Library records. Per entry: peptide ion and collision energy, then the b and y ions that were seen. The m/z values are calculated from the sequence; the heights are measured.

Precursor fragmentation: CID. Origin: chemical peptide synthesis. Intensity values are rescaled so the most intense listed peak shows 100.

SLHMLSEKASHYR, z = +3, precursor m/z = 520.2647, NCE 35
175.119 2 y1
201.123 5 b2
235.115 1 b4++
238.124 3 y3++
281.640 2 y4++
317.159 12 y5++
335.173 1 b6++
338.182 19 y2
381.206 9 y6++
445.728 5 y7++
469.223 7 b4
475.241 6 y3
489.244 16 y8++
499.260 16 b9++
542.776 3 b10++
545.786 28 y9++
562.273 17 y4
582.307 7 b5
611.306 89 y10++
633.310 18 y5
669.339 3 b6
679.835 100 y11++
692.838 2 b12++
736.377 1 y12++
761.405 2 y6
798.381 7 b7
890.448 1 y7
926.476 2 b8
977.480 1 y8
997.514 1 b9
1084.546 1 b10
1090.564 1 y9

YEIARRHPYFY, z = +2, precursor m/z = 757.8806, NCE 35
293.113 8 b2
329.150 14 y2
395.222 4 b6++
406.197 3 b3
441.716 12 y6++
463.751 6 b7++
477.234 2 b4
492.213 3 y3
512.278 1 b8++
519.767 3 y7++
555.286 5 y8++
589.266 28 y4
593.809 23 b9++
611.828 86 y9++
633.336 17 b5
667.344 50 b10++
676.349 100 y10++
726.325 8 y5
789.437 29 b6
882.426 28 y6
926.495 10 b7
1023.548 1 b8
1038.527 1 y7
1109.564 1 y8
1186.612 1 b9
1222.648 1 y9
1351.691 1 y10

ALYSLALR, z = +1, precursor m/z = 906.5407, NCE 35
288.203 6 y2
348.192 9 b3
359.240 16 y3
435.224 50 b4
472.324 25 y4
548.308 33 b5
559.356 29 y5
619.345 100 b6
722.420 44 y6
732.429 46 b7
835.504 13 y7

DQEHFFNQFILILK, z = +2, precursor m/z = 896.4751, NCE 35
260.197 6 y2
373.135 12 b3
373.281 12 y3
486.365 14 y4
510.194 15 b4
523.720 3 b8++
568.347 1 y9++
597.254 19 b9++
599.449 7 y5
653.796 40 b10++
657.263 24 b5
710.338 100 b11++
710.411 100 y11++
746.517 8 y6
766.880 16 b12++
774.932 14 y12++
804.331 15 b6
823.422 8 b13++
838.962 30 y13++
874.576 23 y7
918.374 4 b7
988.619 15 y8
1046.433 9 b8
1135.687 37 y9
1193.501 13 b9
1282.756 21 y10
1306.585 27 b10
1419.669 24 b11
1419.815 24 y11
1532.753 30 b12
1548.857 3 y12
1645.837 7 b13
1676.916 1 y13

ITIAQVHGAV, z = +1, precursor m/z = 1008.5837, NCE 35
328.223 1 b3
383.204 18 y4
399.260 1 b4
482.272 8 y5
527.319 2 b5
610.331 4 y6
626.387 9 b6
681.368 10 y7
763.446 49 b7
794.452 7 y8
820.468 37 b8
891.505 100 b9
895.500 2 y9